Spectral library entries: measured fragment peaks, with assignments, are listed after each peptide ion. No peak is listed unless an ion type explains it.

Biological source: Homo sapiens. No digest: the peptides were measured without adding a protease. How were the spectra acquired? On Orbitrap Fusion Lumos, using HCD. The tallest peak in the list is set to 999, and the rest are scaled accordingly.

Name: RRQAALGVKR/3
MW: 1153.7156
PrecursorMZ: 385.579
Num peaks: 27
112.087 97 R-NH3 immonium
157.108 165 b2++
158.092 106 y1-NH3
175.119 935 y1
221.138 134 b3++
248.143 137 b4-NH3++
256.656 101 b4++
283.661 89 b5-NH3++
292.175 124 b5++
313.209 107 b2
377.228 339 b7++
379.576 140 parent-H2O+++
379.904 999 parent-NH3+++
424.241 143 b3-NH3
426.763 122 b8++
442.277 136 y4-NH3
459.303 707 y4
490.809 522 b9++
495.279 358 b4-NH3
499.819 129 y9++
566.316 417 b5-NH3
572.388 454 y5
643.425 122 y6
714.460 127 y7
736.422 167 b7-NH3
835.489 87 b8-NH3
842.523 101 y8
Match probability: 0.99